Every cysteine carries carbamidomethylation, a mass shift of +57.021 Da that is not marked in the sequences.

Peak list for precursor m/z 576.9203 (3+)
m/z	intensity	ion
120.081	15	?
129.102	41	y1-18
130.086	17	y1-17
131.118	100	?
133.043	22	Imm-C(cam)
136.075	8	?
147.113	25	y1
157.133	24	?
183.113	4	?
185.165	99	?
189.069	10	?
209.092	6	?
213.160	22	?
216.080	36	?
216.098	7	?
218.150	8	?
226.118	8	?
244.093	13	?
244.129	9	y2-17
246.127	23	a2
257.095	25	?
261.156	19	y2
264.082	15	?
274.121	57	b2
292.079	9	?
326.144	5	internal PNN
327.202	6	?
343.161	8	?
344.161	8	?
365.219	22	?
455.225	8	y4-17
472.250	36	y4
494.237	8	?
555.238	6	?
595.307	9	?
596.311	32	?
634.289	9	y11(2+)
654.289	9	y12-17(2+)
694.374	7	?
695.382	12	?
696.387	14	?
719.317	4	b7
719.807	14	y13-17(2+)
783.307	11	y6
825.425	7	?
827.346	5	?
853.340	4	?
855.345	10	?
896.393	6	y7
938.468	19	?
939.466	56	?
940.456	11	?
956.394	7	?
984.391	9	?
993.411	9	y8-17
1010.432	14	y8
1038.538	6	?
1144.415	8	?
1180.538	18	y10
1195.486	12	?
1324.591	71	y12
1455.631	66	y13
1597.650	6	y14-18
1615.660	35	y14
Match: LCMGSGLNLCEPNNK + a sodium ion in place of a proton (+21.982 Da) (site open)
Est. probability: 0.90
Lower-ranked matches: none in contention
From protein: Serotransferrin (TF, P02787) | Position in protein: 516-530 | Organism: Homo sapiens

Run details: The sample derives from Homo sapiens. CSF 50 ul, RapigestSF denaturation, DTT reduction, IAM alkylation, overnight trypsin digestion, desalting; nanoLC (EASY-nLC 1000) Q Exactive Plus, 120 min gradient, DDA HCD. Experimental condition: material: cerebrospinal fluid. Proteins were digested with trypsin. Multiply charged fragments may be listed at their singly charged m/z, since the data were charge-deconvoluted.